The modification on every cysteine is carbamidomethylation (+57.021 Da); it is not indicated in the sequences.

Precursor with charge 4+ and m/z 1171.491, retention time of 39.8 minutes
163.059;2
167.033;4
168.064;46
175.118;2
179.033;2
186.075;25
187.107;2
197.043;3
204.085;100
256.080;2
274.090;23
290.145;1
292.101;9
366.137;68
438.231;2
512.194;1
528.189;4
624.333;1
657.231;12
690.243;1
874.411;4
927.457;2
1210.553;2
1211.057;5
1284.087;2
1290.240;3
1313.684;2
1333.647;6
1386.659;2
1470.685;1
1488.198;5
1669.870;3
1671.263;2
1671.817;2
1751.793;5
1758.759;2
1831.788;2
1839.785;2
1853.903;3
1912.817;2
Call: no confident match
Observed mass: 4681.935 Da

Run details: Proteolysis: trypsin. Fragmentation method: HCD.